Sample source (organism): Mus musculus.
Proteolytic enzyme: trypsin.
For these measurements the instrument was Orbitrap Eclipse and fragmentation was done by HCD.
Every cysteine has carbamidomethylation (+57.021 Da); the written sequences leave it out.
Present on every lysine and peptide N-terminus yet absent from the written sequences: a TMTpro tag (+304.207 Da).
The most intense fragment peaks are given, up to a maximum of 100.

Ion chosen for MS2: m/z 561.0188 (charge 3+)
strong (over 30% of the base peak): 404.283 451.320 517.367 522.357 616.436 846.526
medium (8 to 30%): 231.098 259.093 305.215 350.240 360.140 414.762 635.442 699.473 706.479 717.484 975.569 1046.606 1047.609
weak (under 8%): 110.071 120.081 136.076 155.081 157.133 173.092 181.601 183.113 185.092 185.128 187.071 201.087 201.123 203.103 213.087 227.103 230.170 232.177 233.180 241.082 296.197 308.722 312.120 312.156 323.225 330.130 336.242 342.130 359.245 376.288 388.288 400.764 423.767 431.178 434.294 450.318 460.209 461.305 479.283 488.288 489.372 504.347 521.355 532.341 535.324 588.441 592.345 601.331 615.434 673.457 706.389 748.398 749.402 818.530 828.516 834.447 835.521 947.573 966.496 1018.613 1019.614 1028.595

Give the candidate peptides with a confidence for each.
VIVTEEAIAK
Confidence in the match: very strong
Runners-up: -

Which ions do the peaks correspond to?
internal AI-28 at 157.133, internal EA-28 at 173.092, internal VT-18 at 183.113, internal AI at 185.128, internal EA at 201.087, internal VT at 201.123, internal TE-28 at 203.103, internal TE-18 at 213.087, internal TE at 231.098, internal EE-18 at 241.082, internal EE at 259.093, whole tag at 305.215, internal EEA-18 at 312.120, internal EEA at 330.130, internal TEE-18 at 342.130, internal TEE at 360.140, a_1 at 376.288, b_1 at 404.283, internal TEEA at 431.178, y_1-17 at 434.294, y_1 at 451.320, a_2 at 489.372, y_2-18 at 504.347, b_2 at 517.367, y_2 at 522.357, a_3 at 588.441, b_3 at 616.436, y_3 at 635.442, b_4-18 at 699.473, y_4 at 706.479, b_4 at 717.484, a_5 at 818.530, b_5-18 at 828.516, y_5 at 835.521, b_5 at 846.526, a_6 at 947.573, b_6 at 975.569, a_7 at 1018.613, a_7 iso1 at 1019.614, b_7-18 at 1028.595, b_7 at 1046.606, y_7-18 at 1047.609